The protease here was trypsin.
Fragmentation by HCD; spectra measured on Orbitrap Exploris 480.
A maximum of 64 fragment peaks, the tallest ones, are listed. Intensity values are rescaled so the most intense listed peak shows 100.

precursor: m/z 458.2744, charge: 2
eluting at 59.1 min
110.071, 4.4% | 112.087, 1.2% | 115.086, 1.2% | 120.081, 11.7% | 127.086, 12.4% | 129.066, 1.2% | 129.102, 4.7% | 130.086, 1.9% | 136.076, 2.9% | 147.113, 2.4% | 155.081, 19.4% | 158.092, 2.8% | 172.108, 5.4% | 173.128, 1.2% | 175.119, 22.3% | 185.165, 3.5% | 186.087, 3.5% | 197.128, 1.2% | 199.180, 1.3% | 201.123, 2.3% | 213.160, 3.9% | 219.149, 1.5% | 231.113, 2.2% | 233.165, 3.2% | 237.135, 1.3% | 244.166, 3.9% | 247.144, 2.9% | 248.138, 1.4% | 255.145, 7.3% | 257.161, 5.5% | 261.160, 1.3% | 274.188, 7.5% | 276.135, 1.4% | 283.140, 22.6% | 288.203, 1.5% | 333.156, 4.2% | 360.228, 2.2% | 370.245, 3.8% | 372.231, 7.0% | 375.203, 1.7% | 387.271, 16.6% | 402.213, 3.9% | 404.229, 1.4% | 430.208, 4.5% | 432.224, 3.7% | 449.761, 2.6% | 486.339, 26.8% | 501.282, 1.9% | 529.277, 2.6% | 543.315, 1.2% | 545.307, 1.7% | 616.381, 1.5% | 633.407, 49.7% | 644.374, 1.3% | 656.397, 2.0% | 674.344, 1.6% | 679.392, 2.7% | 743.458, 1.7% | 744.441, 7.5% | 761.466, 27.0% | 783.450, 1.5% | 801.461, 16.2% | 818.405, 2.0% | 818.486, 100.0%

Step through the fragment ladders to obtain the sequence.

Precursor m/z 458.2744 at 2+ works out to 914.534 Da neutral mass.

Series: y; read from: C-terminus; start: water plus a proton (19.018):
y1 175.119: +156.101 = R
y2 274.188: +99.069 = V
y3 387.271: +113.083 = L/I
y4 486.339: +99.068 = V
y5 633.407: +147.068 = F
y6 761.466: +128.059 = Q
y7 818.486: +57.020 = G
Taking the last y ion from MH+ leaves 97.06 = P

The b ladder begins at 1.007 (a proton) and is read from the N-terminus:
b2 155.081: +154.074 = a mass that would fit G + P
b3 283.140: +128.059 = Q
b4 430.208: +147.068 = F
b5 529.277: +99.069 = V
The last b ion falls 368.25 short of MH+ minus water, which corresponds to a gap that this step does not resolve

It matches PGQFVIVR, which is 914.534 Da by calculation. The steps do not tell L from I, so the letters chosen there are not shown by the ladders.

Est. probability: 0.99
Fragment matches:
y1: 175.119
y2: 274.188
y3: 387.271
y4: 486.339
y5: 633.407
y6: 761.466
y7: 818.486
b2: 155.081
b3: 283.140
b4: 430.208
b5: 529.277
y1-NH3: 158.092
y2-NH3: 257.161
y3-NH3: 370.245
y5-NH3: 616.381
y6-NH3: 744.441
y7-NH3: 801.461
a2: 127.086
a3: 255.145
a4: 402.213
a5: 501.282
precursor-NH3^2: 449.761
internal VI-CO: 185.165
internal GQ: 186.087
internal VI: 213.160
internal FV-CO: 219.149
internal FV: 247.144
internal QF-CO: 248.138
internal QF: 276.135
internal GQF: 333.156
internal FVI: 360.228
internal QFV: 375.203
internal GQFV: 432.224
imm(R-NH3): 112.087
imm(F): 120.081